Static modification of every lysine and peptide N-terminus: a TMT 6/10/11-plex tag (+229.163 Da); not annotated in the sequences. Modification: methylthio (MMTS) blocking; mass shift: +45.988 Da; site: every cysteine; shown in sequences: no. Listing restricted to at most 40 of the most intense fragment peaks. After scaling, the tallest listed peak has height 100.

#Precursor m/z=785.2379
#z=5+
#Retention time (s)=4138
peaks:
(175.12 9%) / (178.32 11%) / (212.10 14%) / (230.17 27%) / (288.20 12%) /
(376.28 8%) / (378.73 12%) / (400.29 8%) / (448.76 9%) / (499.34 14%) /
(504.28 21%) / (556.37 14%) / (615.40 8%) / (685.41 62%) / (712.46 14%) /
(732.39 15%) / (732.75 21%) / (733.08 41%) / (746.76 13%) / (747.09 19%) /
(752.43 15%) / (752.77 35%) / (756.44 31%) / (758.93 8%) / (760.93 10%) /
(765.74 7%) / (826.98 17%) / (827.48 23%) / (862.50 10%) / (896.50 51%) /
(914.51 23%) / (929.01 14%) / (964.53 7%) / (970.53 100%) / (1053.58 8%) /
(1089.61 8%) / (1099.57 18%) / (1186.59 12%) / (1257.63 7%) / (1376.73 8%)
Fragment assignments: y(1) +R = 175.12; y(2) +L = 288.20; y(4) +SE = 504.28; y(6) +LD = 732.39; y(10) = 1186.59; y(11) +A = 1257.63; y(14)++ +KLE = 929.01; y(17)++ +PED = 1099.57; y(22)+++ = 970.53; b(3) +VGL = 499.34; b(4) +G = 556.37; b(5) +E = 685.41; b(6) +A = 756.44; b(7) +A = 827.48; b(8) +S = 914.51; b(8)-H2O = 896.50; internal-GTVK = 615.40; internal-PGTVK = 712.46; tag ion = 230.17
Likeliest peptide: VGLGEAASVPGTVKPEDKLEAPELDLDSELR
How sure: 99%
Mods: only the fixed ones
Precursor error: -0.6 ppm
Matched intensity: 62%
Bonds covered: 15 of 30
Protein match: Titin (Ttn, A2ASS6)
Position in protein: 25790-25820
Observed mass: 3921.153 Da
Stretches of unproven order: V1-L3, P10-K14, P15-D17, K18-E20, P22-D25, L26-D27, S28-E29

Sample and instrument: The sample derives from Mus musculus. The study asks how the natural compound Corylin delays aging in mice, using proteome, phosphoproteome and lysine acetylome profiling of quadriceps, kidney and liver from male and female mice. Young, aged, and aged Corylin-treated mice are compared, with samples multiplexed by TMT 10-plex labeling alongside a pooled reference channel. These runs are the phosphoproteome part. Protease: trypsin. MS/MS acquired on Orbitrap Fusion Lumos.